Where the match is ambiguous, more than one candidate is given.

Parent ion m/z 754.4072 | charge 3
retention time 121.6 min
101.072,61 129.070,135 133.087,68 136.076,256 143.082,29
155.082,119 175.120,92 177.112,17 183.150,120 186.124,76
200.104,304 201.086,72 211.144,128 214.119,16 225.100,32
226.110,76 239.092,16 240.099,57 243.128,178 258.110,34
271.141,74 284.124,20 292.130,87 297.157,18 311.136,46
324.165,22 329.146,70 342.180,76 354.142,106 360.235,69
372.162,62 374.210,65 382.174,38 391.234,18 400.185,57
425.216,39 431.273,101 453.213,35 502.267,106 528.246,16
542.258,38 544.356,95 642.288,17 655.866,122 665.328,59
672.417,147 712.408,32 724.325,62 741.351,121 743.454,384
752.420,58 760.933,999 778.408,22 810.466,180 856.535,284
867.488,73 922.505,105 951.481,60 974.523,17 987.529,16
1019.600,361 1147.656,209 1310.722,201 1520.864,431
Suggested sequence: AGAAEQNVPLYQYLAQLAGKR
Chance of being right: 0.99
Competing matches: none close
Modified residues: none | Chemical formula: C101H161N29O30 | Monoisotopic mass: 2260.1964 Da | Mass error: +1.5 ppm | Explained intensity: 84% | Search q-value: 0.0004 | Measured neutral mass: 2260.200 Da
Assignments:
* 175.12 = y1
* 360.24 = y3
* 431.27 = y4
* 544.36 = y5
* 672.42 = y6
* 743.45 = y7
* 856.54 = y8
* 1019.60 = y9
* 1147.66 = y10
* 1310.72 = y11
* 655.87 = y11++
* 712.41 = y12++
* 1520.86 = y13
* 760.93 = y13++
* 810.47 = y14++
* 867.49 = y15++
* 200.10 = b3
* 271.14 = b4
* 400.19 = b5
* 528.25 = b6
* 642.29 = b7
* 741.35 = b8
* 951.48 = b10
* 752.42 = y13-NH3++
* 987.53 = y17-NH3++
* 382.17 = b5-H2O
* 724.33 = b8-NH3
* 101.07 = a2
* 143.08 = AA internal
* 183.15 = PL-CO internal
* 186.12 = GK internal
* 201.09 = AE internal
* 211.14 = PL internal
* 214.12 = NV internal
* 240.10 = EQ-H2O internal
* 258.11 = EQ internal
* 292.13 = YQ internal
* 311.14 = AEQ-H2O internal
* 329.15 = AEQ internal
* 342.18 = QNV internal
* 374.21 = PLY internal
* 502.27 = PLYQ internal
* 665.33 = PLYQY internal
* 778.41 = PLYQYL internal
* 136.08 = Y immonium

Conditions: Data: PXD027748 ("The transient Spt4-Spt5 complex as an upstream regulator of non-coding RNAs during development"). Species of origin: Paramecium tetraurelia. Peptides were produced with trypsin as the protease. Instrument of acquisition: Q Exactive.